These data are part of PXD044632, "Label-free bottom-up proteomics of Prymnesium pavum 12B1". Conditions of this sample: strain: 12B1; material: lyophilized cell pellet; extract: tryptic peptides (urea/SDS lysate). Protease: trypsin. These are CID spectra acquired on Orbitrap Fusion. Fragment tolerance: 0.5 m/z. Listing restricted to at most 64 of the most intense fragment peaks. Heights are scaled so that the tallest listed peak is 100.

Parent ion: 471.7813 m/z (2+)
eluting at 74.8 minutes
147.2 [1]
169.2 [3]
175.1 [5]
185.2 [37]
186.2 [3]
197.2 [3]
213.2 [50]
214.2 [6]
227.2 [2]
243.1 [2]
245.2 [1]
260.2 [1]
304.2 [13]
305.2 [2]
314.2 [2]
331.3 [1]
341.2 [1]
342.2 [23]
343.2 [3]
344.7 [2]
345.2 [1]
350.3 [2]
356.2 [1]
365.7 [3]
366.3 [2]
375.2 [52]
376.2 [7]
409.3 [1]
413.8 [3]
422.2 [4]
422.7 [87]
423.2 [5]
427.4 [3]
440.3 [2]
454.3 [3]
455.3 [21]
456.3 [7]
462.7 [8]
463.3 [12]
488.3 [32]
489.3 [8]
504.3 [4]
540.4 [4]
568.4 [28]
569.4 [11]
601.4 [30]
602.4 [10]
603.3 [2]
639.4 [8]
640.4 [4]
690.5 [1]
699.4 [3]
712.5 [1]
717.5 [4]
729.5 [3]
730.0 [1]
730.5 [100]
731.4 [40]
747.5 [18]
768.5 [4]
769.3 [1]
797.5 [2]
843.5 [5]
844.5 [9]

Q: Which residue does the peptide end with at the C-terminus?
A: That is arginine (R).

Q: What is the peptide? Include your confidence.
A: VLELLAER, 0.99

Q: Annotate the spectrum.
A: 730.5 = y6 | 422.7 = y7^2 | 375.2 = y3 | 213.2 = b2 | 731.4 = y6 13C | 185.2 = a2 | 488.3 = y4 | 601.4 = y5 | 568.4 = b5 | 342.2 = b3 | 455.3 = b4 | 304.2 = y2 | 569.4 = b5 13C | 602.4 = y5 13C | 489.3 = y4 13C | 639.4 = b6 | 462.7 = precursor-H2O^2 | 376.2 = y3 13C | 456.3 = b4 13C | 843.5 = y7 | 175.1 = y1 | 640.4 = b6 13C | 768.5 = b7 | 540.4 = a5 | 427.4 = a4 | 365.7 = y6^2 | 769.3 = b7 13C

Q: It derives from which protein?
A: Cysteinyl-tRNA ligase anticodon binding domain-containing protein (AB1Y20_005677, A0AB34J786), residues 436 to 443.

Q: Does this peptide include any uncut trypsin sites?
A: No site was missed.

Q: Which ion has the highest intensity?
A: m/z 730.5 represents y6, namely the last 6 residues (ELLAER), charge 1+.